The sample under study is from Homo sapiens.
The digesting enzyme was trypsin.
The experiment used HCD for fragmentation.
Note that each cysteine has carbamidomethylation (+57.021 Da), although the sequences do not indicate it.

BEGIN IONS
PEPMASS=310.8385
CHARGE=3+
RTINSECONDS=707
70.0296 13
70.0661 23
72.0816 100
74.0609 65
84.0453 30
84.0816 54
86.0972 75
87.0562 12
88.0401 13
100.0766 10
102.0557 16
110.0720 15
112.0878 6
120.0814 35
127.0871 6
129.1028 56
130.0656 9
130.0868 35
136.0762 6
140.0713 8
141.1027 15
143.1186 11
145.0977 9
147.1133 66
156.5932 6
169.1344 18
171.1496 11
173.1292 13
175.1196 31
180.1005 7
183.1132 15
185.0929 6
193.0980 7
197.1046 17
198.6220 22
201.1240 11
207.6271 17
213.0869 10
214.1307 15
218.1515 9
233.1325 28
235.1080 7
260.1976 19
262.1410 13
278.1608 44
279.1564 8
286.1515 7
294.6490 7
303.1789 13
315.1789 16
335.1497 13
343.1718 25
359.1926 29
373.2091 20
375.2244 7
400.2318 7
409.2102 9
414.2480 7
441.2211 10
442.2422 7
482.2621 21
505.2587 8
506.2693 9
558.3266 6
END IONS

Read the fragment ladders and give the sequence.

Neutral precursor mass: 929.494 Da, from m/z 310.8385 at charge 3+.

y fragments, read from the C-terminus, starting with one water and one proton (19.018):
y1 147.1133: +128.0955 = K
y2 260.1976: +113.0843 = L/I
y3 375.2244: +115.0268 = D
The gap from the last y ion to the whole peptide (MH+) is 555.28, which corresponds to an unassigned stretch

b ions, from the N-terminus, starting at a proton (1.007):
b2 214.1307: +213.1234 = a mass that would fit G + R, or N + V
b3 343.1718: +129.0411 = E
b4 442.2422: +99.0704 = V

Given the precursor mass, the b ion at 442.2422 and the y ion at 375.2244 break bonds that are 114.04 apart: N

Combined: {213.1234}EVNDLK. These steps give only the mass of each gap. Any L could be I.

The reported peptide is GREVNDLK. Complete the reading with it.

Gap 213.1234 -> GR (213.123)
The peptide's calculated mass is 929.493 Da.

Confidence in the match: 0.99
Annotated peaks: y_1 147.11 | y_1 2+ 74.06 | y_2 260.20 | y_3 375.22 | y_6 2+ 359.19 | b_2 214.13 | b_3 343.17 | b_4 442.24 | y_1-H2O 129.10 | y_1-NH3 130.09 | b_2-NH3 197.10 | a_3 315.18 | a_4 414.25 | V immonium 72.08 | E-H2O immonium 84.05 | K-NH3 immonium 84.08 | L/I immonium 86.10 | N immonium 87.06 | D immonium 88.04 | E immonium 102.06 | R-NH3 immonium 112.09